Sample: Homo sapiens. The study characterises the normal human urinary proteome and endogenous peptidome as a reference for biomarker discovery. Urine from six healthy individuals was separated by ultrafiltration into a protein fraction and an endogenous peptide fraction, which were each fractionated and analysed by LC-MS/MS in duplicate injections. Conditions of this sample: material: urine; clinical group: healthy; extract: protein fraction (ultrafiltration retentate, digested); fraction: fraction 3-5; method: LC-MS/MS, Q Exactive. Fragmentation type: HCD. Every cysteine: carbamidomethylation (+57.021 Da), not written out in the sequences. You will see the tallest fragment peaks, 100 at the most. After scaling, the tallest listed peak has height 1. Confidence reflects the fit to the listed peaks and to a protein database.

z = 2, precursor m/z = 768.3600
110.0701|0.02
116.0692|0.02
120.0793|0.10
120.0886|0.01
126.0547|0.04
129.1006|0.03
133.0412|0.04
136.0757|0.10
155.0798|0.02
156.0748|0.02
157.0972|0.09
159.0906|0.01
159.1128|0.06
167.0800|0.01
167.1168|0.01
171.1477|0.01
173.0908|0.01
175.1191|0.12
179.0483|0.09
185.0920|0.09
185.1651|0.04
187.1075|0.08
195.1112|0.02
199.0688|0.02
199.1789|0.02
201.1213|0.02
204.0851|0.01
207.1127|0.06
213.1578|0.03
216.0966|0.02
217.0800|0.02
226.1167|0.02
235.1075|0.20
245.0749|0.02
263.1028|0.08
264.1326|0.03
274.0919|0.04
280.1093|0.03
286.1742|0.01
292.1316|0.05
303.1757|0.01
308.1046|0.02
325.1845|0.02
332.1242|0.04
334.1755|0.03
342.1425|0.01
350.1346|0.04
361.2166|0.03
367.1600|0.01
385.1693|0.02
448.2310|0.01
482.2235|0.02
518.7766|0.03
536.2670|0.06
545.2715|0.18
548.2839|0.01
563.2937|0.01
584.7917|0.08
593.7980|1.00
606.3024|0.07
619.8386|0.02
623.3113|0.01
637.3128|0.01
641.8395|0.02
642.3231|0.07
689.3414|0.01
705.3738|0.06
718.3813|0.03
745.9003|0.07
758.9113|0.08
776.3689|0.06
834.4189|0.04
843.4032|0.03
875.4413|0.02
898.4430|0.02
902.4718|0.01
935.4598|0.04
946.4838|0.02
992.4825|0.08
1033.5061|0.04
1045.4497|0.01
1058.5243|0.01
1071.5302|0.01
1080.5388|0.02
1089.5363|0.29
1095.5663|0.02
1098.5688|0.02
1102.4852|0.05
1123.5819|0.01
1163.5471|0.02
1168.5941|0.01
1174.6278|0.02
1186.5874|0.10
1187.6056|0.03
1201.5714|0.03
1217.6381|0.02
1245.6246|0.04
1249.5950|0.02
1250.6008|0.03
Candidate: DFSPPGTEVSALCR - 99%
PTMs: only the fixed ones
Calculated monoisotopic mass: 1534.7086 Da
Matched intensity: 63%
From protein: C-type lectin domain family 14 member A (CLEC14A, Q86T13)
Location: 204-217
Order taken from the database: D1-F2, S10-A11
Fragment annotation:
120.0793 immonium F
133.0412 immonium C(cam)
155.0798 internal-PG
157.0972 internal-SP-CO
159.1128 internal-VS-CO
167.0800 internal-SP-H2O
167.1168 internal-PP-CO
175.1191 y1
185.0920 internal-SP
187.1075 internal-VS
195.1112 internal-PP
235.1075 a2
263.1028 b2
332.1242 b3-H2O
350.1346 b3
385.1693 internal-PGTE
448.2310 y3
482.2235 internal-PPGTE
536.2670 y10-H2O++
545.2715 y10++
584.7917 y11-H2O++
593.7980 y11++
606.3024 y5
637.3128 y12++
705.3738 y6
834.4189 y7
935.4598 y8
992.4825 y9
1071.5302 y10-H2O
1089.5363 y10
1186.5874 y11
1201.5714 b12